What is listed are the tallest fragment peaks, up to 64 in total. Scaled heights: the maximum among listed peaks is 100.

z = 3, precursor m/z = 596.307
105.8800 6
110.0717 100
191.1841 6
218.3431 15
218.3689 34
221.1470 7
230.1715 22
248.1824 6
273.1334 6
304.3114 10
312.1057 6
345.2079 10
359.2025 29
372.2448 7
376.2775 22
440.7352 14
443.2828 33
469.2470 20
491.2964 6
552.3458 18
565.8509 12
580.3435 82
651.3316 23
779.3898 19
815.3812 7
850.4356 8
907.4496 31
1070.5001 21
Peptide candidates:
1) [TMT6plex]-AAAHHYGAQC[Carbamidomethyl]DK[TMT6plex] | secure, 99%
Monoisotopic mass: 1785.8986 Da
Explained intensity: 78%
Bond coverage: 10 of 11
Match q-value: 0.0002
Protein: NADH dehydrogenase [ubiquinone] 1 alpha subcomplex subunit 8 (Ndufa8, F7EXQ7)
Residues: 78-89
Measured neutral mass: 1785.899 Da
Ion assignments: imm H = 110.0717, tag ion = 230.1715, b5++ = 359.2025, b2+ = 372.2448, y1+ = 376.2775, b6++ = 440.7352, b3+ = 443.2828, b7++ = 469.2470, y2+ = 491.2964, a4+ = 552.3458, b4+ = 580.3435, y3+ = 651.3316, y4+ = 779.3898, y5+ = 850.4356, y6+ = 907.4496, y7+ = 1070.5001

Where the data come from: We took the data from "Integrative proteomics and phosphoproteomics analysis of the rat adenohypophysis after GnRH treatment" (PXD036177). The sample comes from Rattus norvegicus. Sample conditions: material: adenohypophysis; multiplexed conditions: negative control and GnRH (gonadorelin) treated. Proteolytic enzyme: trypsin. Measured on Q Exactive HF (HCD).